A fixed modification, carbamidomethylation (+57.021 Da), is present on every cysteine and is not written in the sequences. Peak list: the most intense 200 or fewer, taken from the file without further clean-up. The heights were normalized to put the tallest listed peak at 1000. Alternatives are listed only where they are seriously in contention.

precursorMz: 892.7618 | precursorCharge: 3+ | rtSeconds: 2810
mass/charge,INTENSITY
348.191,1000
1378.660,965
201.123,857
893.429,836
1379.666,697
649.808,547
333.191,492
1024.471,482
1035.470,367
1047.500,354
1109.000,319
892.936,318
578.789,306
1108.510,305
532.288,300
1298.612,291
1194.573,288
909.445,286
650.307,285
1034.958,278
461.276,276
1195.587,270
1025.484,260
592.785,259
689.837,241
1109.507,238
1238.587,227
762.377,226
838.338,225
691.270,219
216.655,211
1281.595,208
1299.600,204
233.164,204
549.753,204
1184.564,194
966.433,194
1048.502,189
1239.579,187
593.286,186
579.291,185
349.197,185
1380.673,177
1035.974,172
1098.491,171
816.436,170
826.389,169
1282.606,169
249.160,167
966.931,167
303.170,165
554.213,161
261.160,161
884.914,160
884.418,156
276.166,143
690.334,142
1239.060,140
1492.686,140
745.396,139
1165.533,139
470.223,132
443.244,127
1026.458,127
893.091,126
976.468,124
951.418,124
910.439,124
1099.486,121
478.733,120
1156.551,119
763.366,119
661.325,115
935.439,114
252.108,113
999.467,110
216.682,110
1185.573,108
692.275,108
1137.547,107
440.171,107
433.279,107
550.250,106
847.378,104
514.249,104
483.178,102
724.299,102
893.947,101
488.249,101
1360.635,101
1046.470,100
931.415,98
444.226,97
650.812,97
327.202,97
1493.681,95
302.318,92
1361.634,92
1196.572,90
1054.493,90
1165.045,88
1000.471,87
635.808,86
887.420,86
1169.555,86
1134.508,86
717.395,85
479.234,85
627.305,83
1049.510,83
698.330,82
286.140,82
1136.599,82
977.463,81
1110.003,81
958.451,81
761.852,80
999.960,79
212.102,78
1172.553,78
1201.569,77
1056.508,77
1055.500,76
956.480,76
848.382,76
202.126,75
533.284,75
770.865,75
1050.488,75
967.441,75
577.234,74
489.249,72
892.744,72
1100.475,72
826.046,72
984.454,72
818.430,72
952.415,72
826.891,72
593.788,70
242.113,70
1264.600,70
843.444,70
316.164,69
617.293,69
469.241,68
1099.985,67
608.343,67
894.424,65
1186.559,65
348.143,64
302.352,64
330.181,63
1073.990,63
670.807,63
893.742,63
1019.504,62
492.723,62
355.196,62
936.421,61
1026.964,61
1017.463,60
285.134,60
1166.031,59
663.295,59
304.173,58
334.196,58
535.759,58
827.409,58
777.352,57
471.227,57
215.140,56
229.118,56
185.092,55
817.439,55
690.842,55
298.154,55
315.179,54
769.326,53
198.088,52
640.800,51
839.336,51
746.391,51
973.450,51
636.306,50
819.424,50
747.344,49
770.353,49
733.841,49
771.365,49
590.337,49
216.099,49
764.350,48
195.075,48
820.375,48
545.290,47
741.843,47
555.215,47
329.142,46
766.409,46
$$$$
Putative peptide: SIFLFHACAHNPSGIDFTEAQWK, probability 99%
Modifications: only the fixed ones | Chemical formula: C123H174N32O34S | Precursor error: +1.7 ppm | Matched intensity: 56% | Bonds covered: 20 of 22 | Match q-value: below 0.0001 | Measured neutral mass: 2675.264 Da
Annotated peaks: 333.19 = y2, 532.29 = y4, 661.33 = y5, 762.38 = y6, 909.45 = y7, 1024.47 = y8, 1137.55 = y9, 1194.57 = y10, 1281.60 = y11, 1378.66 = y12, 689.84 = y12^2+, 1492.69 = y13, 966.43 = y17^2+, 1034.96 = y18^2+, 1165.05 = y20^2+, 1238.59 = y21^2+, 201.12 = b2, 348.19 = b3, 461.28 = b4, 608.34 = b5, 745.40 = b6, 816.44 = b7, 976.47 = b8, 1047.50 = b9, 1184.56 = b10, 592.79 = b10^2+, 1298.61 = b11, 649.81 = b11^2+, 698.33 = b12^2+, 741.84 = b13^2+, 770.35 = b14^2+, 884.42 = b16^2+, 1108.51 = b20^2+, 1172.55 = b21^2+, 315.18 = y2-H2O, 316.16 = y2-NH3, 444.23 = y3-NH3, 1264.60 = y11-NH3, 1360.64 = y12-H2O, 1026.46 = y18-NH3^2+, 1156.55 = y20-NH3^2+, 330.18 = b3-H2O, 590.34 = b5-H2O, 958.45 = b8-H2O, 640.80 = b11-H2O^2+, 761.85 = b14-NH3^2+, 999.47 = b18-H2O^2+, 433.28 = a4, 185.09 = int. PS, 212.10 = int. NP, 229.12 = int. ID, 233.16 = int. IF-CO, 242.11 = int. PSG, 252.11 = int. HN, 261.16 = int. IF, 285.13 = int. FH, 286.14 = int. GID, 329.14 = int. EAQ, 355.20 = int. PSGI, 440.17 = int. HACA, 470.22 = int. PSGID, 483.18 = int. CAHN, 617.29 = int. PSGIDF, 202.13 = b2 M+1, 334.20 = y2 M+1, 349.20 = b3 M+1, 471.23 = int. PSGID M+1, 593.29 = b10^2+ M+1, 593.79 = b10^2+ M+2, 650.31 = b11^2+ M+1, 650.81 = b11^2+ M+2, 690.33 = y12^2+ M+1, 690.84 = y12^2+ M+2, 817.44 = b7 M+1, 884.91 = b16^2+ M+1, 966.93 = y17^2+ M+1, 967.44 = y17^2+ M+2, 977.46 = b8 M+1, 999.96 = b18-H2O^2+ M+1, 1026.96 = y18-NH3^2+ M+1, 1048.50 = b9 M+1, 1049.51 = b9 M+2, 1185.57 = b10 M+1, 1282.61 = y11 M+1, 1361.63 = y12-H2O M+1, 1379.67 = y12 M+1, 1380.67 = y12 M+2, 1493.68 = y13 M+1

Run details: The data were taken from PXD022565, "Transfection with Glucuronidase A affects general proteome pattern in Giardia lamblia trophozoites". Sampled organism(s): Giardia duodenalis assemblage B. The sample: strain: WBC6; material: trophozoites; genotype: wild type (untransfected); medium: modified TYI-S-33. enzyme=trypsin. How were the spectra acquired? On Q Exactive HF, using HCD.